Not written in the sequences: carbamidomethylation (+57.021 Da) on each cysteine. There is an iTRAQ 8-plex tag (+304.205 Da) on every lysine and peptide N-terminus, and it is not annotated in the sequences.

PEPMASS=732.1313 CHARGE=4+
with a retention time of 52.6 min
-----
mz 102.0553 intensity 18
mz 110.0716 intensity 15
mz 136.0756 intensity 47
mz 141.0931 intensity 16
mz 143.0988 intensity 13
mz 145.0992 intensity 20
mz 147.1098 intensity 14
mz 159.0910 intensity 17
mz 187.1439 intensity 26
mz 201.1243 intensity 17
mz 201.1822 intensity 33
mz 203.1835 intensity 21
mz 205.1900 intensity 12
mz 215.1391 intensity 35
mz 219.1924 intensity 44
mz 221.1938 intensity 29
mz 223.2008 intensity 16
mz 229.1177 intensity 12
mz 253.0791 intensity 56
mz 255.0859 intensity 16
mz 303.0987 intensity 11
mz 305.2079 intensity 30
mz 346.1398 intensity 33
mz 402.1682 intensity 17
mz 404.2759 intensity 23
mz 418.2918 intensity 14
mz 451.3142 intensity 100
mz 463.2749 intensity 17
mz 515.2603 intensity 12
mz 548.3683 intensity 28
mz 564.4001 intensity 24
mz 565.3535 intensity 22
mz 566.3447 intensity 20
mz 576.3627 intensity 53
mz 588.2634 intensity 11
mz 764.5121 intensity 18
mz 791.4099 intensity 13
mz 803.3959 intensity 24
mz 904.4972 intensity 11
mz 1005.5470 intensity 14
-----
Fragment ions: y_1 at 451.31, y_2 at 565.35, b_2 at 463.27, b_3 at 576.36, a_3 at 548.37, imm E at 102.06, imm Y at 136.08
Candidate peptides:
  TGLPMSVEEDYIVETGTSFNK	60%

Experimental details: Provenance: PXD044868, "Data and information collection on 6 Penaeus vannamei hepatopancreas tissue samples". Source organism: Penaeus vannamei. Recorded for this sample: material: hepatopancreas; treatment: white spot syndrome virus infection; time: 12 h post infection. The proteins underwent trypsin digestion. For these measurements the instrument was Q Exactive HF.